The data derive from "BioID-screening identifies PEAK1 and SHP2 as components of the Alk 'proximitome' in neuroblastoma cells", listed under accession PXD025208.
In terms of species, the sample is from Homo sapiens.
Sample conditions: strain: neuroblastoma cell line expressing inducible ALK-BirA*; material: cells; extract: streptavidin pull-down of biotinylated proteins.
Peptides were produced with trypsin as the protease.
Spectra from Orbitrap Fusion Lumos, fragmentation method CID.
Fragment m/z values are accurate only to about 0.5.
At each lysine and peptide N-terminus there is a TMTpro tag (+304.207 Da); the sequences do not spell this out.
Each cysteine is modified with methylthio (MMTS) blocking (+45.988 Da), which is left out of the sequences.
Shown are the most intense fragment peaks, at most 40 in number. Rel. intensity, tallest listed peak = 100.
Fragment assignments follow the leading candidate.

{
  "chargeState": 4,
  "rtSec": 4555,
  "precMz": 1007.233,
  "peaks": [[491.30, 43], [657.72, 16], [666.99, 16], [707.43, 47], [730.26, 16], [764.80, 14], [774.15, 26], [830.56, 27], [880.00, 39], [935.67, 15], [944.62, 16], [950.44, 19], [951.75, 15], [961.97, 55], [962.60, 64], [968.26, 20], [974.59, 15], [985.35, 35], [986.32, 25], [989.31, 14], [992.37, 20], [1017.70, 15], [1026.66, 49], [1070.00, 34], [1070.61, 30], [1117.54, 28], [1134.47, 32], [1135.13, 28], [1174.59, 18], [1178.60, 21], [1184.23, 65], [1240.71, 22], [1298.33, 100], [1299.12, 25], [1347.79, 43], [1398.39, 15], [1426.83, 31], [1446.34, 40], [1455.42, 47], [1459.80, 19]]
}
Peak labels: b_2 (491.30), b_11++ (666.99), b_13++ or b_5 (774.15), b_14++ (830.56), b_16++ (944.62), y_26+++ (951.75), y_17++ (961.97), y_18-H2O++ (1017.70), y_18++ (1026.66), y_19++ (1070.00), b_8 (1117.54), y_20++ (1134.47), y_10 or b_9 (1174.59), y_21++ (1184.23), y_22++ (1240.71), y_23++ (1298.33), y_24++ (1347.79), y_25++ (1398.39), y_26++ or b_25++ (1426.83), y_27++ (1455.42)
Sequence: ADPGEDDLGGTVDIVESEPENDHGVELLDQNSSIR
Confidence in the match: high
Could also be: none
Modifications: only the fixed ones
Formula: C161[13C]7H266N44[15N]2O68
Calculated monoisotopic mass: 4024.8946 Da
Intensity explained: 57%
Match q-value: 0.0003
Order taken from the database: A1-D2, P3-L8, P19-R35